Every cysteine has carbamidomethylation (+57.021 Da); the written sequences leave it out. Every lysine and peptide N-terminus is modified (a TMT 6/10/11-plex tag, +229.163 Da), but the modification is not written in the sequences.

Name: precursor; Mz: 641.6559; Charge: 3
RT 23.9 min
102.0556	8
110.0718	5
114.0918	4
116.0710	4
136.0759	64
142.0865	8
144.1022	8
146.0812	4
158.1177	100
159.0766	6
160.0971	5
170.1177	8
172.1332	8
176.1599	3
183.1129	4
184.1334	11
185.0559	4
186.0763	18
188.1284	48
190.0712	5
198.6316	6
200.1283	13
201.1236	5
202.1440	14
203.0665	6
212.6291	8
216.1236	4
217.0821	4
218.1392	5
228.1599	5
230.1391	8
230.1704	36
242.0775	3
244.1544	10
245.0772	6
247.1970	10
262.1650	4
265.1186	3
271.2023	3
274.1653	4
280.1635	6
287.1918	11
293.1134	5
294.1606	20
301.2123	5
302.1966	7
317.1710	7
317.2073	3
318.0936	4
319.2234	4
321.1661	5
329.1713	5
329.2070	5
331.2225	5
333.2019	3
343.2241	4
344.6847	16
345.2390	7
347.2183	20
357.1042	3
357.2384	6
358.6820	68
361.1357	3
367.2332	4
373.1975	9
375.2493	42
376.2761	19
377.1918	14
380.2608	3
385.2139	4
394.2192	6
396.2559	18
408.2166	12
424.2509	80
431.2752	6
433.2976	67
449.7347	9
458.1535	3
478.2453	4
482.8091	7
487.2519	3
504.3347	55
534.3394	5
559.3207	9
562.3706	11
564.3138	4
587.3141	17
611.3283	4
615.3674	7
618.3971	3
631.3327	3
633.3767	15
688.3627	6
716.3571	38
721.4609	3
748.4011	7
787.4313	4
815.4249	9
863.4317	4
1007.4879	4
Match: GHYEVTGSDDEAGK (secure)
Molecular formula: C76[13C]8H129N19[15N]2O30; Share of listed intensity explained: 55%; Protein match: AHNAK nucleoprotein (Ahnak, E9Q616); Measured neutral mass: 1921.946 Da; Residues the ladder does not order: none
Peak annotations: immonium E (102.0556), immonium H (110.0718), immonium Y (136.0759), int TG (159.0766), int VT-H2O (183.1129), int SD-H2O (185.0559), int VT (201.1236), int SD (203.0665), b(2)++ (212.6291), int DE-CO (217.0821), cleaved tag (230.1704), y(3)-NH3++ (244.1544), int DE (245.0772), int YE-CO (265.1186), b(1) (287.1918), int YE (293.1134), b(3)++ (294.1606), int SDD (318.0936), b(4)++ (358.6820), int TGSD (361.1357), y(1) (376.2761), a(2) (396.2559), b(5)++ (408.2166), b(2) (424.2509), y(2) (433.2976), b(6)-H2O++ (449.7347), b(7)-H2O++ (478.2453), b(7)++ (487.2519), y(3) (504.3347), a(3) (559.3207), b(3) (587.3141), y(4)-H2O (615.3674), y(4) (633.3767), a(4) (688.3627), b(4) (716.3571), y(5) (748.4011), a(5) (787.4313), b(5) (815.4249), y(6) (863.4317), y(8) (1007.4879)

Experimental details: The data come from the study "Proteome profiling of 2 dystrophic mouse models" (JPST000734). Species sampled: Mus musculus. Sample conditions: strain: C57BL/6 background; material: tibialis anterior muscle; health: mixed: healthy and Duchenne muscular dystrophy models; time: 16 weeks of age; multiplexed genotypes: wild type, mdx, mdx52 (3 mice each); fraction: IEF fraction 38. The proteins were cleaved with trypsin. Instrument: Q Exactive; fragmentation: HCD.